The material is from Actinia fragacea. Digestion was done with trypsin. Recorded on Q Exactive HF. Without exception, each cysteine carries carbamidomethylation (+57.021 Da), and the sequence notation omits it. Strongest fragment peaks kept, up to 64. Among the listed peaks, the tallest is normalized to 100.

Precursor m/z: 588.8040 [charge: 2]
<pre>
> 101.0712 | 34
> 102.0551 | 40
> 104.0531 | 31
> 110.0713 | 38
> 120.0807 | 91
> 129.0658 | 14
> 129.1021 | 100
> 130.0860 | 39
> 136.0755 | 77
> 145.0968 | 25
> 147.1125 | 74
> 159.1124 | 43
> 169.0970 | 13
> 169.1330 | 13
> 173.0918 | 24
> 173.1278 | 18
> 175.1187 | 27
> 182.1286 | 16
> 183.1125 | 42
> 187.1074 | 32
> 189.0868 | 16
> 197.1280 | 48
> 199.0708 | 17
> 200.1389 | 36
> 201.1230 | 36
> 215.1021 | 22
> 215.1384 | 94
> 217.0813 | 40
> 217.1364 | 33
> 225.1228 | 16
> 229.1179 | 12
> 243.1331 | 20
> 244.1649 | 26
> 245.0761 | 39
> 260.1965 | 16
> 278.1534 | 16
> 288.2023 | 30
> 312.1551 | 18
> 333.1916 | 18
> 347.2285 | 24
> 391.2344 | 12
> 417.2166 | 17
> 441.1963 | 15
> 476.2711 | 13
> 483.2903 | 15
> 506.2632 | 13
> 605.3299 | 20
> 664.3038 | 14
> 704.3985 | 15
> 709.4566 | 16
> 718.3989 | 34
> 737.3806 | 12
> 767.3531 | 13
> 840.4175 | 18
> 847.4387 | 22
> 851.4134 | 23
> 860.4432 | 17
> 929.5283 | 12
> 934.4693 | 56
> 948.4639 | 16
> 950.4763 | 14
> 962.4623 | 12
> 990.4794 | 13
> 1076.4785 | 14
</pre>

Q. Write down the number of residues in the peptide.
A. It has 10 residues.

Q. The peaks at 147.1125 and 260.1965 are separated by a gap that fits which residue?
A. Gap: 113.0840 | Match: leucine or isoleucine (L/I) | Residue mass: 113.0841

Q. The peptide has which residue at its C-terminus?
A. It is lysine (K).

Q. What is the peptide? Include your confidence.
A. ELSEELESLK
Posterior probability: 0.99

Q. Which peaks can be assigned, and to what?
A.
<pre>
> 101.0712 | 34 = ?
> 102.0551 | 40 = a(1)
> 104.0531 | 31 = ?
> 110.0713 | 38 = ?
> 120.0807 | 91 = ?
> 129.0658 | 14 = ?
> 129.1021 | 100 = y(1)-H2O
> 130.0860 | 39 = y(1)-NH3
> 136.0755 | 77 = ?
> 145.0968 | 25 = ?
> 147.1125 | 74 = y(1)
> 159.1124 | 43 = ?
> 169.0970 | 13 = ?
> 169.1330 | 13 = ?
> 173.0918 | 24 = ?
> 173.1278 | 18 = ?
> 175.1187 | 27 = ?
> 182.1286 | 16 = ?
> 183.1125 | 42 = ?
> 187.1074 | 32 = ?
> 189.0868 | 16 = ?
> 197.1280 | 48 = ?
> 199.0708 | 17 = ?
> 200.1389 | 36 = ?
> 201.1230 | 36 = ?
> 215.1021 | 22 = ?
> 215.1384 | 94 = a(2)
> 217.0813 | 40 = ?
> 217.1364 | 33 = ?
> 225.1228 | 16 = b(2)-H2O
> 229.1179 | 12 = ?
> 243.1331 | 20 = b(2)
> 244.1649 | 26 = ?
> 245.0761 | 39 = ?
> 260.1965 | 16 = y(2)
> 278.1534 | 16 = ?
> 288.2023 | 30 = ?
> 312.1551 | 18 = b(3)-H2O
> 333.1916 | 18 = ?
> 347.2285 | 24 = y(3)
> 391.2344 | 12 = ?
> 417.2166 | 17 = ?
> 441.1963 | 15 = b(4)-H2O
> 476.2711 | 13 = y(4)
> 483.2903 | 15 = ?
> 506.2632 | 13 = ?
> 605.3299 | 20 = ?
> 664.3038 | 14 = ?
> 704.3985 | 15 = ?
> 709.4566 | 16 = ?
> 718.3989 | 34 = y(6)
> 737.3806 | 12 = ?
> 767.3531 | 13 = ?
> 840.4175 | 18 = ?
> 847.4387 | 22 = y(7)
> 851.4134 | 23 = ?
> 860.4432 | 17 = ?
> 929.5283 | 12 = ?
> 934.4693 | 56 = y(8)
> 948.4639 | 16 = ?
> 950.4763 | 14 = ?
> 962.4623 | 12 = ?
> 990.4794 | 13 = ?
> 1076.4785 | 14 = ?
</pre>

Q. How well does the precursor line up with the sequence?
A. The m/z should be 588.8034 in theory, so the error is +1.1 ppm.

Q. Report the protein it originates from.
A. Myosin-10-like (LOC116307794, A0A6P8J216, Actinia tenebrosa), residues 1131 to 1140.

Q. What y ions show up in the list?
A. y1, y2, y3, y4, y6, y7 and y8.

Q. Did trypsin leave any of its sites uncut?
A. None were missed.